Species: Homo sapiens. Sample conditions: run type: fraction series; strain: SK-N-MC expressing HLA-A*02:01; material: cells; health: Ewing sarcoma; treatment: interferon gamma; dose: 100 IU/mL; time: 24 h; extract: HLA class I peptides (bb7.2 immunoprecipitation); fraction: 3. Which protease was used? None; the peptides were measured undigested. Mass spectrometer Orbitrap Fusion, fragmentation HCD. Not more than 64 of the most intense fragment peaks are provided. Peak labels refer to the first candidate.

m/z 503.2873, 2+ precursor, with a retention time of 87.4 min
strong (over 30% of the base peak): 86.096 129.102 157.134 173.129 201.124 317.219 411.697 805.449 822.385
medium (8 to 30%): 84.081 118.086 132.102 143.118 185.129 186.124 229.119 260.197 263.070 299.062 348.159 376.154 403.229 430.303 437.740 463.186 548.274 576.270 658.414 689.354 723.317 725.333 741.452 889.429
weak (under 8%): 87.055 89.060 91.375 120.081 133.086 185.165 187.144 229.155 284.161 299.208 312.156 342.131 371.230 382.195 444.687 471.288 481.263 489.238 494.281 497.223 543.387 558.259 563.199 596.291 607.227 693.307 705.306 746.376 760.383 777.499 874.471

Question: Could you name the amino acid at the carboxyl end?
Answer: L/I = leucine or isoleucine.

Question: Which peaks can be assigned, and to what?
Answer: 132.102 is y1, 260.197 is y2, 317.219 is y3, 430.303 is y4, 543.387 is y5, 658.414 is y6, 805.449 is y7, 403.229 is y7^2, 201.124 is b2, 348.159 is b3, 463.186 is b4, 576.270 is b5, 689.354 is b6, 746.376 is b7, 874.471 is b8, 437.740 is b8^2, 299.208 is y3-18, 741.452 is y7-64, 371.230 is y7-64^2, 284.161 is b3-64, 558.259 is b5-18, 173.129 is a2, 548.274 is a5, 471.288 is parent-64^2, 494.281 is parent-18^2, 186.124 is int(GK), 229.119 is int(DI), 263.070 is int(M[+15.9949]D), 376.154 is int(LM[+15.9949]D), 489.238 is int(LM[+15.9949]DI), 84.081 is immonium K-17, 86.096 is immonium L/I

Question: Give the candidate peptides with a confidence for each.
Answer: SLM[+15.9949]DIIGKL
Chance of being right: 99%

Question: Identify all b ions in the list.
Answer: b2, b3, b4, b5, b6, b7 and b8.

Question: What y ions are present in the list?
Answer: y1, y2, y3, y4, y5, y6 and y7.